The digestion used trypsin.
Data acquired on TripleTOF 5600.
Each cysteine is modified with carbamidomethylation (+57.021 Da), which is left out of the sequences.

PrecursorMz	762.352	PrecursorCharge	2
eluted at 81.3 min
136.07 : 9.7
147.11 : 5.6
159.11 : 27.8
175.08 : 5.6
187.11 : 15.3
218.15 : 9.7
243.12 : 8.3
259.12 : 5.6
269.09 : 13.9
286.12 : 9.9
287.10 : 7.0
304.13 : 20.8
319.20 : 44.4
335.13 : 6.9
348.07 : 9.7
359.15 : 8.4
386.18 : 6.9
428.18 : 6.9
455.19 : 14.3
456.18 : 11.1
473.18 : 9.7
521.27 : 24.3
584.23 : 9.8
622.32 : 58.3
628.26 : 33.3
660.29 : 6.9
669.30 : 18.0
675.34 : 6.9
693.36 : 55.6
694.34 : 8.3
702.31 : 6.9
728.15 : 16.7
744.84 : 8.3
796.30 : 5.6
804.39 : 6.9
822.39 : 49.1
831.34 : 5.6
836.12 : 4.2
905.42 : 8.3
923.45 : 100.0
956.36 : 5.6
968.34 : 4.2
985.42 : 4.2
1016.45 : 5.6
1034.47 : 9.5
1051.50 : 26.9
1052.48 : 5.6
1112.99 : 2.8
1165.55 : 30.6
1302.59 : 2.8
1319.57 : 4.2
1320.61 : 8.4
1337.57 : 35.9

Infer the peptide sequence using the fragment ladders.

Precursor at m/z 762.352 and 2+, hence neutral mass 1522.689 Da.

y ions: C-terminus first, starting mass water plus a proton (19.018):
y1 147.11: +128.09 = K
y2 218.15: +71.04 = A
y3 319.20: +101.05 = T
y? 521.27: +202.07 = a gap consistent with A + M, or D + S
y? 622.32: +101.05 = T
y? 693.36: +71.04 = A
y? 822.39: +129.03 = E
y? 923.45: +101.06 = T
y? 1051.50: +128.05 = Q
y? 1165.55: +114.05 = N
Between the last y ion and the whole peptide (MH+): 358.15 = residues not identified by this step

Start at 1.007 (a proton) and follow the b series from the N-terminus:
b2 187.11: +186.10 = a gap consistent with S + V
b4 359.15: +172.04 = a gap consistent with D + G
b? 702.31: +343.16 = residues not identified by this step
b? 831.34: +129.03 = E

Sequence with mass gaps: <186.10><172.04>NQTEAT<202.07>TAK.

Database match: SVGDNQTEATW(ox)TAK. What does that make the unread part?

186.10 Da is SV, whose residues add up to 186.100.
172.04 Da is GD, whose residues add up to 172.048.
202.07 Da is W(ox), whose residues add up to 202.074.
The whole peptide comes to 1522.690 Da, against 1522.689 measured.

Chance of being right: 90%
Labelled peaks: 147.11 y1, 159.11 a2, 187.11 b2, 218.15 y2, 286.12 int TW(ox)-H2O, 304.13 int TW(ox), 319.20 y3, 359.15 b4, 455.19 b5-H2O, 456.18 b5-NH3, 521.27 y4, 584.23 b6-NH3, 622.32 y5, 660.29 y12-H2O²⁺, 669.30 y12²⁺, 675.34 y6-H2O, 693.36 y6, 702.31 b7, 804.39 y7-H2O, 822.39 y7, 831.34 b8, 905.42 y8-H2O, 923.45 y8, 985.42 b10-H2O, 1034.47 y9-NH3, 1051.50 y9, 1165.55 y10, 1319.57 y12-H2O, 1337.57 y12